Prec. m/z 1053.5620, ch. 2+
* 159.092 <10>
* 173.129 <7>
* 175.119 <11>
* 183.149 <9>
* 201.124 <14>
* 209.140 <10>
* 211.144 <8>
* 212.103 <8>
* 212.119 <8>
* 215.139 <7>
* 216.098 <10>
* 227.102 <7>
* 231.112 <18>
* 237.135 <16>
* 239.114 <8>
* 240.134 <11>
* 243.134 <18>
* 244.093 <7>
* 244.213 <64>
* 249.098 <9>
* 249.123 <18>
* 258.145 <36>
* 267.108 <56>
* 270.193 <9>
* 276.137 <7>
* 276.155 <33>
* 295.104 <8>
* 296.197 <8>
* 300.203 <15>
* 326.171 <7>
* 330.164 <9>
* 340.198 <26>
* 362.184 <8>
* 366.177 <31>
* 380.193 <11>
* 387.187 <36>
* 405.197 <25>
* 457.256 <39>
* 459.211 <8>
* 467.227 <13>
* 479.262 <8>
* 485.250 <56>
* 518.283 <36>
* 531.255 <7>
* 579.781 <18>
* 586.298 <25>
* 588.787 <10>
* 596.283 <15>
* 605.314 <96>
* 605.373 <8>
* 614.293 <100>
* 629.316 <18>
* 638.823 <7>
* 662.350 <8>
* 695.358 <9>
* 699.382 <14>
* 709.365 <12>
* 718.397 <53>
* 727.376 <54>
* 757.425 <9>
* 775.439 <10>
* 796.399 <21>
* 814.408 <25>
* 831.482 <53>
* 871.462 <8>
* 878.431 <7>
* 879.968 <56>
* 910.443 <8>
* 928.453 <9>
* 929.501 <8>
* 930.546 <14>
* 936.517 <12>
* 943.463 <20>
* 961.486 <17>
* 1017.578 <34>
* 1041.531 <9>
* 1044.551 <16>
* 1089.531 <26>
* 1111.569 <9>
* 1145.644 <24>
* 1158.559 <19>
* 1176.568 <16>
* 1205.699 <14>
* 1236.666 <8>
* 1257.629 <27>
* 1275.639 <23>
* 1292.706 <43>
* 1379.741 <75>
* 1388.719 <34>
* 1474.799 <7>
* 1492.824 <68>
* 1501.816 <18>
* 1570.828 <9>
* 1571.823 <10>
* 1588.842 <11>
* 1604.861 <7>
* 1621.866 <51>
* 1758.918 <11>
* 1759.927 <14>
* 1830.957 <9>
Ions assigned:
y2+ 276.155
y3+ 405.197
y4+ 518.283
y5+ 605.314
y6+ 718.397
y7+ 831.482
y8+ 930.546
y9+ 1017.578
y10+ 1145.644
y11+ 1292.706
y12+ 1379.741
y13+ 1492.824
y14+ 1621.866
y15+ 1758.918
y15++ 879.968
y16++ 929.501
b2+ 249.123
b4+ 485.250
b5+ 614.293
b6+ 727.376
b7+ 814.408
b9+ 1089.531
b10+ 1176.568
b10++ 588.787
b11+ 1275.639
b12+ 1388.719
b13+ 1501.816
b14+ 1588.842
b16+ 1830.957
y2-H2O+ 258.145
y3-H2O+ 387.187
b2-H2O+ 231.112
b5-H2O+ 596.283
b6-H2O+ 709.365
b7-H2O+ 796.399
b8-H2O+ 943.463
b10-H2O+ 1158.559
b10-H2O++ 579.781
b11-H2O+ 1257.629
b11-H2O++ 629.316
b14-H2O+ 1570.828
a4+ 457.256
a5+ 586.298
a6+ 699.382
p-H2O++ 1044.551
TV-CO internal 173.129
TV internal 201.124
VH-CO internal 209.140
EL-CO internal 215.139
QS internal 216.098
VH internal 237.135
HE-CO internal 239.114
EL internal 243.134
HE-H2O internal 249.098
HE internal 267.108
ELS internal 330.164
HEL-H2O internal 362.184
VHE internal 366.177
HEL internal 380.193
SLEE internal 459.211
TVHE internal 467.227
VHEL internal 479.262
b14-H2O+ isotope 1571.823
y15+ isotope 1759.927
Matches:
#1 FTVHELSFQSVLLSLEEK | high, 99%
PTMs: none; Molecular formula: C97H152N22O30; Backbone bonds with an ion: 15 of 17; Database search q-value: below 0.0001; Protein: UDP-glucose:glycoprotein glucosyltransferase, putative (EHI_015280, C4M0W6); Organism: Entamoeba histolytica; Precursor neutral mass: 2105.109 Da

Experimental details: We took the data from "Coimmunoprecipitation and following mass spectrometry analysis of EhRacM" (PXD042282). Sample: Entamoeba histolytica HM-1:IMSS. The sample: strain: HM-1:IMSS; material: trophozoites; genotype: empty vector (pEhEx-HA mock); treatment: DSP crosslinking; medium: BIS medium; extract: anti-HA co-immunoprecipitation eluate. Protein cleavage by trypsin. Spectra from Orbitrap Fusion Lumos.